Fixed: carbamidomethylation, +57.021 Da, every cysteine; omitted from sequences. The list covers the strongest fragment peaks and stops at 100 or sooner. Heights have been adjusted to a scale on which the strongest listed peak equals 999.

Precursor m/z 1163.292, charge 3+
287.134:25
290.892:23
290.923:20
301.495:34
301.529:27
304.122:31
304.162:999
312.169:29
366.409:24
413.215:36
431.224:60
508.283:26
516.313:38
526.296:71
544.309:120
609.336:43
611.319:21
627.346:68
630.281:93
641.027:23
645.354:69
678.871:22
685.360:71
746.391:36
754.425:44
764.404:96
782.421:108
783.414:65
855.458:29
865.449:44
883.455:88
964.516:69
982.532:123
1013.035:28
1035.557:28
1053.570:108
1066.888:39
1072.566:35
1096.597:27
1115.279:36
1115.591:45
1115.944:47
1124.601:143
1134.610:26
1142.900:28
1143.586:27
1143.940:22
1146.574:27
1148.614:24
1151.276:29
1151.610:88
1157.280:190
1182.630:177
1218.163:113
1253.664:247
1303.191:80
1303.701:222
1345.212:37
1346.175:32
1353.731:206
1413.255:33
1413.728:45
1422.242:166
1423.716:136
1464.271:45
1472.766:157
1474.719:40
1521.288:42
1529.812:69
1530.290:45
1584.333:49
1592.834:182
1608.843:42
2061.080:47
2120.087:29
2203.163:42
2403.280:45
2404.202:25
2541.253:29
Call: GSKGTLTHTVAAPIEIVKGEEGVLNVTRPNDER (0.90)
Matched intensity: 74%
Bonds covered: 13 of 32
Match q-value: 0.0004
Measured neutral mass: 3486.854 Da
Interpreted peaks:
- 304.16: y2
- 1253.66: y23(2+)
- 1303.70: y24(2+) M+1
- 1353.73: y25(2+)
- 1157.28: prec-H2O(3+)
- 1592.83: b31(2+)
- 1182.63: y21(2+)
- 1422.24: y26(2+)
- 1472.77: y27(2+)
- 1124.60: b12
- 982.53: b10
- 544.31: b6
- 1218.16: y22(2+)
- 1053.57: b11
- 782.42: b8
- 764.40: b8-H2O
- 630.28: y5
- 883.46: b9
- 1303.19: y24(2+)
- 526.30: b6-H2O
- 685.36: y12(2+)
- 645.35: b7
- 964.52: b10-H2O
- 627.35: b7-H2O
- 431.22: b5
- 1584.33: b31-NH3(2+)
- 1413.73: y26-NH3(2+)
- 1464.27: y27-NH3(2+)
- 865.45: b9-H2O
- 516.31: a6
- 1345.21: y25-NH3(2+)
- 413.22: b5-H2O
- 1072.57: y30(3+)
- 1413.26: y26-H2O(2+)
- 312.17: b4-H2O
- 1013.04: y18(2+)
- 1035.56: b11-H2O
- 287.13: y2-NH3

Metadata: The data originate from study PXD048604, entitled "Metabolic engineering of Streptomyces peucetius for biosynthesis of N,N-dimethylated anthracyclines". The sample derives from Streptomyces peucetius subsp. caesius. Biomass lysed in SDS buffer, chloroform-methanol precipitation, RapiGest, DTT/iodoacetamide, trypsin digestion, StageTip C18 desalting; nanoLC (HSS T3 C18) on Q Exactive HF, positive DDA, MaxQuant LFQ. Peptides were produced with trypsin as the protease. MS instrument: Q Exactive HF | fragmentation: HCD.